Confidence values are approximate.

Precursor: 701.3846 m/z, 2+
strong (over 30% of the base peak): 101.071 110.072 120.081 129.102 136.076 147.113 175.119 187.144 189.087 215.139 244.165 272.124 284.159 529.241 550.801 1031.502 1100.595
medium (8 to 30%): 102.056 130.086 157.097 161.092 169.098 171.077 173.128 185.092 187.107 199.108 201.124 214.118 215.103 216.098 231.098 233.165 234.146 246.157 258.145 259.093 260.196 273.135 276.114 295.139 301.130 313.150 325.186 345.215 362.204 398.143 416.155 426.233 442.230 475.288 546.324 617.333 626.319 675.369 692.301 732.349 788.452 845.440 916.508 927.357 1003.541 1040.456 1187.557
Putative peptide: TSIPSQIEALQSK
Assignment confidence: 99%
Runners-up: none found
PTMs: none
Share of listed intensity explained: 36%
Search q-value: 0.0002
Protein: DyNactin Complex component (dnc-3, Q965K5)
Organism: Caenorhabditis elegans
Observed mass: 1400.755 Da
Stretches of unproven order: T1-S2
Peak identities: [(101.071, "imm Q"), (102.056, "imm E"), (129.102, "y1-H2O"), (130.086, "y1-NH3"), (147.113, "y1"), (161.092, "a2"), (171.077, "b2-H2O"), (189.087, "b2"), (234.146, "y2"), (284.159, "b3-H2O"), (295.139, "int PSQ-H2O"), (313.150, "int PSQ"), (362.204, "y3"), (426.233, "int IPSQ"), (442.230, "int QIEA"), (475.288, "y4"), (546.324, "y5"), (550.801, "y10++"), (675.369, "y6"), (788.452, "y7"), (916.508, "y8"), (1003.541, "y9"), (1100.595, "y10")]

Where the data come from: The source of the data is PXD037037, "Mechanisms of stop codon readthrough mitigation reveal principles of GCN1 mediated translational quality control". Organisms in this study: Caenorhabditis elegans and Homo sapiens. Proteins were digested with trypsin. Spectra were acquired by HCD fragmentation; the instrument was Q Exactive HF.